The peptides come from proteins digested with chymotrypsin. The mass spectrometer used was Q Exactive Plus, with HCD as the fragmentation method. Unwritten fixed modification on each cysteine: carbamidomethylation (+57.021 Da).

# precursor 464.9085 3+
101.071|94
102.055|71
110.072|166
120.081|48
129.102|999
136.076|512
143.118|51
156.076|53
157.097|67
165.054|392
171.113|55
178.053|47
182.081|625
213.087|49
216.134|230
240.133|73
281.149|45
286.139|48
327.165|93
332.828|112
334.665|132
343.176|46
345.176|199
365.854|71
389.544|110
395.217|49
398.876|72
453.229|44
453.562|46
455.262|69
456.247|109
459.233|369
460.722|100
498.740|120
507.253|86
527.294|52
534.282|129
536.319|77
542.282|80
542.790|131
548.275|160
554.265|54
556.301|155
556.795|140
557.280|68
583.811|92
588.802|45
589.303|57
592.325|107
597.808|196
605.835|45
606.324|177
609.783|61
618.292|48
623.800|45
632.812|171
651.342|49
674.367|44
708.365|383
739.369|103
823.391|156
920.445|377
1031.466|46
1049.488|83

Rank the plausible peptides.
KSKEPDGDRVVY (99%)

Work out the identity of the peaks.
E immonium: 102.055
Y immonium: 136.076
y1: 182.081
int PD: 213.087
b2: 216.134
y2: 281.149
int SKE-H2O: 327.165
b6-NH3(2+): 334.665
b6(2+): 343.176
int SKE: 345.176
b4-H2O: 455.262
b4-NH3: 456.247
parent-NH3(3+): 459.233
y8(2+): 460.722
b9-NH3(2+): 498.740
b9(2+): 507.253
y4: 536.319
b10-NH3(2+): 548.275
b11-NH3(2+): 597.808
b11(2+): 606.324
y11-H2O(2+): 623.800
y11(2+): 632.812
y5: 651.342
y6: 708.365
y7: 823.391
y8: 920.445
y9: 1049.488

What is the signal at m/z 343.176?
m/z 343.176 is due to b6(2+), that is, the first 6 residues (KSKEPD), charge 2+.

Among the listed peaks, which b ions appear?
b2, b6, b9 and b11.